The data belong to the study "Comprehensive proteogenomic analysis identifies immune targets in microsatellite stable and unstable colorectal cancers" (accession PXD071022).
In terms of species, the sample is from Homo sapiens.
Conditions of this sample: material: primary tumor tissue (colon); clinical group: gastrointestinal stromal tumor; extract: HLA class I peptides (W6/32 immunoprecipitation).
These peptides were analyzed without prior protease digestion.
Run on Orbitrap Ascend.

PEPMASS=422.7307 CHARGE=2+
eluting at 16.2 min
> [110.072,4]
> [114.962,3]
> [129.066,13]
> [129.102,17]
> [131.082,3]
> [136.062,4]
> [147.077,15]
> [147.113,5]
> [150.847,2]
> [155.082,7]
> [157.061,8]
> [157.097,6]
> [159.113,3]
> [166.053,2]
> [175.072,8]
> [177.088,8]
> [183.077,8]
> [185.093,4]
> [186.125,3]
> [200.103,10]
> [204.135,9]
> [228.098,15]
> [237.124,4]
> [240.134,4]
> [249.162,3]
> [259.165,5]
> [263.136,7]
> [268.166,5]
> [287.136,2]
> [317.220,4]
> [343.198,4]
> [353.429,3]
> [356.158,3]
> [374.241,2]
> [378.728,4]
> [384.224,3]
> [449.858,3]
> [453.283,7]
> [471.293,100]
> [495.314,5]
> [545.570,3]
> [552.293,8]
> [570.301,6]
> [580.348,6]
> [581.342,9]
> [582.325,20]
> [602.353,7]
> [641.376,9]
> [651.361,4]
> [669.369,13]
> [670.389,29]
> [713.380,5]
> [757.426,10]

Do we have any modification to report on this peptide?
No modifications to list.

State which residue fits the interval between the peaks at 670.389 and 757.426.
The gap equals 87.037 and corresponds to serine (S), which has a residue mass of 87.032.

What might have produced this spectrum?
{"SSAQPGLGK": "near certain"}

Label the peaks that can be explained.
129.102  y1-H2O
147.077  a2
147.113  y1
155.082  int. PG
157.061  b2-H2O
175.072  b2
186.125  y2-H2O
200.103  int. AQ
204.135  y2
228.098  b3-H2O
268.166  int. PGL
287.136  int. SAQ
317.220  y3
356.158  b4-H2O
374.241  y4
471.293  y5
582.325  y6-NH3
670.389  y7
757.426  y8

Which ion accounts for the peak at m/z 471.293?
m/z 471.293 represents y5, namely the last 5 residues (PGLGK), charge 1+.

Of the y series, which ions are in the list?
y1, y2, y3, y4, y5, y7 and y8.